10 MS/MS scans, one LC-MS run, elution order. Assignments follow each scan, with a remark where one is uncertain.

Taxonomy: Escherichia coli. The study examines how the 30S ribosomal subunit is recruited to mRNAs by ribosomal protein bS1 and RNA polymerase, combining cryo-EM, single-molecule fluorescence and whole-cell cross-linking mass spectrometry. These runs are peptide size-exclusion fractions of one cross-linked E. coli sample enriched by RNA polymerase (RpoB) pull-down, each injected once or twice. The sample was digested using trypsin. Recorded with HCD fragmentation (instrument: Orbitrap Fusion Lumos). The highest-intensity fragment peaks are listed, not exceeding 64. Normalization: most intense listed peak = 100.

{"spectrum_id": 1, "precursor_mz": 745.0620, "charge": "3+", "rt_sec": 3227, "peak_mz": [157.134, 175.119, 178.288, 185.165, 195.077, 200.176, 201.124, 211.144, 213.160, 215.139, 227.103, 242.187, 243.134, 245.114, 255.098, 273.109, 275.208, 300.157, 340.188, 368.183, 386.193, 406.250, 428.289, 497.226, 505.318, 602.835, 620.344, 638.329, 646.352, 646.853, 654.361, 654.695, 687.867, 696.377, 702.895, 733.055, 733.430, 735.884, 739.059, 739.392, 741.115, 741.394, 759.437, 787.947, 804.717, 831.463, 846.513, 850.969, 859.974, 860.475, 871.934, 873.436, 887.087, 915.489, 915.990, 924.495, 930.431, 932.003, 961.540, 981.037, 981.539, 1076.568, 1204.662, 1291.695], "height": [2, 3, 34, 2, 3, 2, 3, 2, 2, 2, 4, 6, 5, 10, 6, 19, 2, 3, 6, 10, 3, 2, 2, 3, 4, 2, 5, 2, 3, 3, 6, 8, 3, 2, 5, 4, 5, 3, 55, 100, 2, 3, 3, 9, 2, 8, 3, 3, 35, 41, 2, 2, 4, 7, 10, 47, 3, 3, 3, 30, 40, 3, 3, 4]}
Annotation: y2+ 275.208; y3+ 406.250; y4+ 505.318; y5+ 620.344; y6+ 733.430; y7+ 846.513; y8+ 961.540; y9+ 1076.568; y10+ 1204.662; y10++ 602.835; y11+ 1291.695; y11++ 646.352; y12++ 702.895; y13++ 759.437; y14++ 787.947; y15++ 831.463; y16++ 859.974; y17++ 924.495; y18++ 981.037; y18+++ 654.361; b2+ 273.109; b3+ 386.193; y16-H2O++ 850.969; y17-H2O++ 915.489; y17-NH3++ 915.990; b2-H2O+ 255.098; b3-H2O+ 368.183; b4-H2O+ 497.226; a2+ 245.114; precursor-H2O+++ 739.059; precursor-NH3+++ 739.392; int LS 201.124; int IE-CO 215.139; int IE 243.134; int IEG 300.157; y11++ isotope 646.853; y18+++ isotope 654.695; y16++ isotope 860.475; y18++ isotope 981.539
Proposed peptide: EE[Methyl]IEGSGILSKDDIIDVMKK
Assignment confidence: low, 45%
Other possibilities: E[Methyl]EIEGSGILSKDDIIDVMKK, low, 45%

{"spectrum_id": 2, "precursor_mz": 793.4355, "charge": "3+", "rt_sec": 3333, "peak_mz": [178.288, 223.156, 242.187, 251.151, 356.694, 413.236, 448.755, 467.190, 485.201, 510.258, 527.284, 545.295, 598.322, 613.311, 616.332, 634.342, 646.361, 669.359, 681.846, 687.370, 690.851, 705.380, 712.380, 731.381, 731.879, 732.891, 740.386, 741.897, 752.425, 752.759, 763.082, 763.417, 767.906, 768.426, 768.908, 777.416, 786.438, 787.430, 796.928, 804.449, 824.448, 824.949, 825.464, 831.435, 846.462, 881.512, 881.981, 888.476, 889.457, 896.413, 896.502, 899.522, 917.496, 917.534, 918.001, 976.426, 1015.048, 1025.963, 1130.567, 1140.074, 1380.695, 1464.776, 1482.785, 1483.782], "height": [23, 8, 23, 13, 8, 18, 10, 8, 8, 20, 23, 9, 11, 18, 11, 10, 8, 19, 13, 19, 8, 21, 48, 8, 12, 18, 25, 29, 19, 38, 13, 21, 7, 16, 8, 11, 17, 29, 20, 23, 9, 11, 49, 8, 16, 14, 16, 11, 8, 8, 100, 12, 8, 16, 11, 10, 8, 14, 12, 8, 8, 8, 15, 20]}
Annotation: y5+ 545.295; y6+ 616.332; y7+ 687.370; y8+ 786.438; y9+ 899.522; y15+ 1482.785; y15++ 741.897; y16++ 777.416; b2+ 251.151; b5+ 613.311; b6+ 712.380; b6++ 356.694; b7+ 825.464; b7++ 413.236; b8+ 896.502; b8++ 448.755; b13+ 1380.695; b13++ 690.851; b14++ 740.386; b15++ 796.928; b16++ 846.462; b17++ 881.981; b18++ 917.496; y5-H2O+ 527.284; y6-H2O+ 598.322; y7-H2O+ 669.359; y8-H2O+ 768.426; y9-H2O+ 881.512; y15-H2O+ 1464.776; y15-H2O++ 732.891; y16-NH3++ 768.908; y17-H2O++ 824.949; b13-H2O++ 681.846; b14-H2O++ 731.381; b14-NH3++ 731.879; a2+ 223.156; precursor-H2O+++ 787.430; int PNGSE 485.201; b18++ isotope 918.001; y15+ isotope 1483.782
Proposed peptide: HIYAQVIAPNGSEVLVAAS[Dehydrated]TVEK
Assignment confidence: very low, 30%
Other possibilities: HIYAQVIAPNGSEVLVAAST[Dehydrated]VEK, very low, 30%; HIYAQVIAPNGSEVLVAASTVE[Dehydrated]K, very low, 25%

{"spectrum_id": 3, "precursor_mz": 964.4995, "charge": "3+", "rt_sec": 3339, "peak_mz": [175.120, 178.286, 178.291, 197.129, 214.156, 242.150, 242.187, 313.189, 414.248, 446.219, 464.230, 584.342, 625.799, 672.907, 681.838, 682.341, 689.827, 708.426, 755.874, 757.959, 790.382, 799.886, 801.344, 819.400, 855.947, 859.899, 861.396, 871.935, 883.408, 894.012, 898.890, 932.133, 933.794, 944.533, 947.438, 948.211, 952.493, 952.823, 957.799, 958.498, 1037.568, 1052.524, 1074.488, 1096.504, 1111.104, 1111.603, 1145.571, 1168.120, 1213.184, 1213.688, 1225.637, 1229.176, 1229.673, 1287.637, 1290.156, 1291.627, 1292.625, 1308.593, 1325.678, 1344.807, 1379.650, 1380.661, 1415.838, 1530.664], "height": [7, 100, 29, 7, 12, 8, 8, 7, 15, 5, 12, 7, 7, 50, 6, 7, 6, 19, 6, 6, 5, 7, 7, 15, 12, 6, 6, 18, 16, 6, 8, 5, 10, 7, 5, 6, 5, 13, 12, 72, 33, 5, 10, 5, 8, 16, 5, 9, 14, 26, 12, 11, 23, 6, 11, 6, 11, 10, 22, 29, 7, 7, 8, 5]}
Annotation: y6+ 584.342; y13+ 1344.807; y13++ 672.907; y14+ 1415.838; y14++ 708.426; y15++ 757.959; y17++ 894.012; y18++ 944.533; y20++ 1037.568; y21++ 1111.104; y22++ 1168.120; y23++ 1225.637; y24++ 1290.156; y25++ 1325.678; b2+ 242.150; b3+ 313.189; b7-NH3+ 801.344; b14-NH3+ 1530.664; b21-H2O++ 1145.571; a2+ 214.156; precursor-H2O+++ 958.498; int PV 197.129; y21++ isotope 1111.603
Proposed peptide: QLAEDNFGETE[Methyl]EVAPPTLRPVPPVSGK
Assignment confidence: very low, 20%
Other possibilities: QLAEDNFGETEE[Methyl]VAPPTLRPVPPVSGK, very low, 20%

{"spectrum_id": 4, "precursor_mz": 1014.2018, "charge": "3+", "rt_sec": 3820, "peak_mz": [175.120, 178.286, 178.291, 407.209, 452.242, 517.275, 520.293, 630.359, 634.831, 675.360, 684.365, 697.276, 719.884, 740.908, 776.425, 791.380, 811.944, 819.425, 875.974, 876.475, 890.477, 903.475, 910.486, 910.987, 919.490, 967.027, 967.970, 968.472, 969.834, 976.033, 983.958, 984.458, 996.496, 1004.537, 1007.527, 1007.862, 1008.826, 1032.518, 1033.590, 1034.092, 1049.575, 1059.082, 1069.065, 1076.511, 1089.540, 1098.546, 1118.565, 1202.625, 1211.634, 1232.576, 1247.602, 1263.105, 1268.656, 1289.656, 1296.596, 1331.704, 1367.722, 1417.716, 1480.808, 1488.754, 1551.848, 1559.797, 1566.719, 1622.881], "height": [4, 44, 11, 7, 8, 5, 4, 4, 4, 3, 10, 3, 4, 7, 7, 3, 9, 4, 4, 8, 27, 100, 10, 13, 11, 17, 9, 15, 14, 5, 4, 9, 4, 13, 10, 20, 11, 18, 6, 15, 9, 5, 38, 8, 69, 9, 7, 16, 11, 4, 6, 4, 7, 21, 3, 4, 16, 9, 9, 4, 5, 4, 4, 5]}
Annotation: y1+ 175.120; y11+ 1367.722; y11++ 684.365; y12++ 719.884; y13+ 1551.848; y13++ 776.425; y14+ 1622.881; y14++ 811.944; y15++ 875.974; y11-H2O++ 675.360; precursor-H2O+++ 1007.862; y15++ isotope 876.475
Proposed peptide: RLGAIC[Carbamidomethyl]GTAFLEQALAIEWQHGDLTLR selected as M+1
Assignment confidence: low, 60%

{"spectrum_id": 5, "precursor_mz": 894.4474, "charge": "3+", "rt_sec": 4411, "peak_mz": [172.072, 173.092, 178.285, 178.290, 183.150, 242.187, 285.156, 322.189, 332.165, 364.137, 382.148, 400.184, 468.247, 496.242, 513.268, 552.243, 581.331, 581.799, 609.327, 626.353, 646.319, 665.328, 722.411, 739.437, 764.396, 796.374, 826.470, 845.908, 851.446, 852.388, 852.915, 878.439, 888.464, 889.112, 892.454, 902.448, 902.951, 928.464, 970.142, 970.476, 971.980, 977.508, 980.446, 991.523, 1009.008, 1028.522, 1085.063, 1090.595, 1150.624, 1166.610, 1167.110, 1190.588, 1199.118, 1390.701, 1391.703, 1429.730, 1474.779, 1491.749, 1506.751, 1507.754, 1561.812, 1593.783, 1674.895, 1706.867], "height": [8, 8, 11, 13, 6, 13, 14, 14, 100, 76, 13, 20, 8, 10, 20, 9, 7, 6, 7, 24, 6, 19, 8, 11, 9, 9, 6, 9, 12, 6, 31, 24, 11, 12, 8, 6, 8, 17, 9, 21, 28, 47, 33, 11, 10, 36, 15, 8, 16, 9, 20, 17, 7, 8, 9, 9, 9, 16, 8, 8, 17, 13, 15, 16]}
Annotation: none made
Proposed peptide: none found

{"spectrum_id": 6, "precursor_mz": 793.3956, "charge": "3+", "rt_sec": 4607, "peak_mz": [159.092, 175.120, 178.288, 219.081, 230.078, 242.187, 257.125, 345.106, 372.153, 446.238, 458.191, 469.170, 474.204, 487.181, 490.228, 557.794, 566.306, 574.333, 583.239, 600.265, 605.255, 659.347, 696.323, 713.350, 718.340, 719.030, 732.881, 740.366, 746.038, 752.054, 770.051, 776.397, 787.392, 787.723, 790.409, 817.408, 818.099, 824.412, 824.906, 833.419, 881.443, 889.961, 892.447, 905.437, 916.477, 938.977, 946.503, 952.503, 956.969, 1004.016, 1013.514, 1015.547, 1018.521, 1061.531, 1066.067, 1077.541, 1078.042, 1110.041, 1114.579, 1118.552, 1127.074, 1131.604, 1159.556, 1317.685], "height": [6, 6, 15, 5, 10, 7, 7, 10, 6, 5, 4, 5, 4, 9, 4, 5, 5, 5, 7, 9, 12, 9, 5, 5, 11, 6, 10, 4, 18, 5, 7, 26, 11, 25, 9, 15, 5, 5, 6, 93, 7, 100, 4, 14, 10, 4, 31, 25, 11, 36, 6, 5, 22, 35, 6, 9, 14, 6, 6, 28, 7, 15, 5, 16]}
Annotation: y1+ 175.120; y4+ 446.238; y5+ 574.333; y7+ 790.409; y8+ 905.437; y9+ 1018.521; y10+ 1131.604; y10++ 566.306; y11+ 1317.685; y11++ 659.347; y12++ 732.881; y13++ 776.397; y14++ 833.419; y15++ 889.961; y16++ 946.503; y17++ 1004.016; y18++ 1061.531; y19++ 1118.552; y19+++ 746.038; b3+ 257.125; b4+ 372.153; b5+ 487.181; b6+ 600.265; b7+ 713.350; y10-NH3+ 1114.579; y10-NH3++ 557.794; y14-H2O++ 824.412; y14-NH3++ 824.906; y15-NH3++ 881.443; y19-NH3++ 1110.041; b5-H2O+ 469.170; b6-NH3+ 583.239; b7-NH3+ 696.323; precursor-H2O+++ 787.392; precursor-NH3+++ 787.723; int ND 230.078; int NDD 345.106; int NDDL 458.191; imm W 159.092
Proposed peptide: AANDDLLNSFWLLDSEKGE[Methyl]AR
Assignment confidence: fairly high, 85%
Modifications: methylation on E19
Intensity explained: 75%

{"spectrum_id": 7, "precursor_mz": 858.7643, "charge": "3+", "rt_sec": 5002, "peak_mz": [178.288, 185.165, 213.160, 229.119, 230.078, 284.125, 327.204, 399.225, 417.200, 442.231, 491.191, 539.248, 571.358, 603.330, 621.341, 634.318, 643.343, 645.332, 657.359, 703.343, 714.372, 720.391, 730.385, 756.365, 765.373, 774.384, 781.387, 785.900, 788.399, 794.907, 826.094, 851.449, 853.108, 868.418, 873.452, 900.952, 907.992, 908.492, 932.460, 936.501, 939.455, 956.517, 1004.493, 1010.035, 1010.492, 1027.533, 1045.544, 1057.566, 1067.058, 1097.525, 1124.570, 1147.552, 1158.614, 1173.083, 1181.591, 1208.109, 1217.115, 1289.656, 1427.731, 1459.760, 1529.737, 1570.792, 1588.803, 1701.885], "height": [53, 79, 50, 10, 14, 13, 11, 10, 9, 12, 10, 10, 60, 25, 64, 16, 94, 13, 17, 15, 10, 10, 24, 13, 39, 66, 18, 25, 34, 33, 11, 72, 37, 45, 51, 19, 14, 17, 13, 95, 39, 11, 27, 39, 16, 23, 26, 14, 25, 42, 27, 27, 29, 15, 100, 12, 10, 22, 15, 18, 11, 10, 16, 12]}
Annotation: y6+ 643.343; y7+ 774.384; y8+ 873.452; y9+ 1004.493; y10+ 1147.552; y14+ 1529.737; y14++ 765.373; b4+ 417.200; b9+ 932.460; b10+ 1045.544; b14+ 1427.731; b15+ 1570.792; b10-H2O+ 1027.533; int PEG 284.125
Proposed peptide: TTDVTGTIE[Methyl]LPEGVE[Methyl]MVMPGDNIK
Assignment confidence: very low, 35%

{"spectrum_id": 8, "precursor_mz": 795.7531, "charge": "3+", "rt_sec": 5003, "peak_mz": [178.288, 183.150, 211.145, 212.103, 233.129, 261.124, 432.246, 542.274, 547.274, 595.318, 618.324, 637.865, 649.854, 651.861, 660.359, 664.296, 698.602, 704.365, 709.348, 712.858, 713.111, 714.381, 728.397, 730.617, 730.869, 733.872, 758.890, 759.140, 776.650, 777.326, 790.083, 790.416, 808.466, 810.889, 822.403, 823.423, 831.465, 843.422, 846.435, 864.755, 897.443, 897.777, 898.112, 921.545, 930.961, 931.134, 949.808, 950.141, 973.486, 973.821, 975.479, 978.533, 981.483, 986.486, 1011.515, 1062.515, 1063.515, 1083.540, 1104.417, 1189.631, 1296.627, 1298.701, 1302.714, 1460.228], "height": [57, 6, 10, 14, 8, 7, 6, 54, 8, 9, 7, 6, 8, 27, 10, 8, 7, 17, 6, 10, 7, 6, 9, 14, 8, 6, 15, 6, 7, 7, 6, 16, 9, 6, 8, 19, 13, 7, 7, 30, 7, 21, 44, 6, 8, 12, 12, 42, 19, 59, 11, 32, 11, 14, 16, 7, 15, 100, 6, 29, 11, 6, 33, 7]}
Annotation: none made
Proposed peptide: unidentified

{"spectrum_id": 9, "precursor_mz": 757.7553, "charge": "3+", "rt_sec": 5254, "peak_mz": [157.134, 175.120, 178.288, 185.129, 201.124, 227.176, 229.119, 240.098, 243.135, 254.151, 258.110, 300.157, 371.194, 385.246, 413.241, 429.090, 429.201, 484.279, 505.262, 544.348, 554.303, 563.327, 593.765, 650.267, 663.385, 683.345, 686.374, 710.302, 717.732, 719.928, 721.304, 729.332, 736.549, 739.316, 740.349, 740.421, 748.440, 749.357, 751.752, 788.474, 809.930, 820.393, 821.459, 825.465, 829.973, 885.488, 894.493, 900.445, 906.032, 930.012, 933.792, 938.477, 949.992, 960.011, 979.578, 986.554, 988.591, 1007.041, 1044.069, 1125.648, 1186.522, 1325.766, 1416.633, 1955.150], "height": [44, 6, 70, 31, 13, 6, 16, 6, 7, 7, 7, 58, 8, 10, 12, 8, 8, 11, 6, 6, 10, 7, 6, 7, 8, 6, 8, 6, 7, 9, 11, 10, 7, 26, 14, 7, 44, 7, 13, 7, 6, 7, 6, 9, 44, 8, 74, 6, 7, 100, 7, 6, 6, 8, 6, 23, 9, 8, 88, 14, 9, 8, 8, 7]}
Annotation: y5+ 544.348; y7+ 788.474; y9+ 988.591; y10+ 1125.648; y10++ 563.327; y12+ 1325.766; y12++ 663.385; y13++ 719.928; y14++ 748.440; y15++ 829.973; y16++ 894.493; y17++ 930.012; y18++ 986.554; y19++ 1044.069; b2+ 185.129; b3+ 300.157; b4+ 413.241; b5+ 484.279; b18++ 949.992; y15-NH3++ 821.459; y16-H2O++ 885.488; a2+ 157.134; a4+ 385.246; precursor-H2O+++ 751.752; int TV 201.124; int LL 227.176; int LD 229.119; int DLAE 429.201
Proposed peptide: ALDLAEYGITVHSLMLGNLLK
Assignment confidence: high, 99%
Modifications: none
Intensity explained: 66%
Peptide ends: one end was not made by the enzyme

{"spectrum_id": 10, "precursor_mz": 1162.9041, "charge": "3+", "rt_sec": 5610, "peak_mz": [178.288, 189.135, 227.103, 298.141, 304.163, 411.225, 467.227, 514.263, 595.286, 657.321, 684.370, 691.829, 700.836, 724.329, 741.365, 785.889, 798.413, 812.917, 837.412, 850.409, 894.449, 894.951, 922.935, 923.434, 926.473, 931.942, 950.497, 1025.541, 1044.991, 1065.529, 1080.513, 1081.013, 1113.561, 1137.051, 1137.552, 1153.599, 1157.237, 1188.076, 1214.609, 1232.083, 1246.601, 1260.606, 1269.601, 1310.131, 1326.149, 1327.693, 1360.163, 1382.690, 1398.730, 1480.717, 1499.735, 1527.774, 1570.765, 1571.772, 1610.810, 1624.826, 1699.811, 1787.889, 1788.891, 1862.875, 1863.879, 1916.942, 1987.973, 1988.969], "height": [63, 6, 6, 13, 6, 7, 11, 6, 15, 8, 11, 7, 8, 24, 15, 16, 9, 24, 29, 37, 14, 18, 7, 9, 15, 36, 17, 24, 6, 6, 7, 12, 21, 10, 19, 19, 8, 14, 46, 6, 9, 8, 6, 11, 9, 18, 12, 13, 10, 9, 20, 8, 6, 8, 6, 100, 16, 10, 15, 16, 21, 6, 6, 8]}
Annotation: y1+ 189.135; y2+ 304.163; y3+ 467.227; y4+ 595.286; y5+ 724.329; y6+ 837.412; y7+ 950.497; y8+ 1113.561; y9+ 1214.609; y10+ 1327.693; y11+ 1398.730; y12+ 1527.774; y13+ 1624.826; y13++ 812.917; y14+ 1787.889; y14++ 894.449; y15+ 1916.942; y16+ 1987.973; b4+ 514.263; b6+ 684.370; b7+ 798.413; b8+ 926.473; b9+ 1025.541; b10+ 1153.599; b11++ 657.321; b12++ 700.836; b13+ 1499.735; b14+ 1570.765; b14++ 785.889; b15+ 1699.811; b15++ 850.409; b16+ 1862.875; b16++ 931.942; b18++ 1044.991; b19++ 1080.513; b20++ 1137.051; b12-H2O++ 691.829; b13-H2O++ 741.365; b16-H2O++ 922.935; b16-NH3++ 923.434; precursor-NH3+++ 1157.237; int PE 227.103; int PEA 298.141; int PEAI 411.225; y14++ isotope 894.951; b19++ isotope 1081.013; b20++ isotope 1137.552; b14+ isotope 1571.772; y14+ isotope 1788.891; b16+ isotope 1863.879; y16+ isotope 1988.969
Proposed peptide: RIEDGINQVQC[Carbamidomethyl]SVAEYPEAITYLLEQYDR[Methyl]
Assignment confidence: low, 60%
Other possibilities: RIEDGINQVQC[Carbamidomethyl]SVAEYPEAITYLLEQYD[Methyl]R, very low, 30%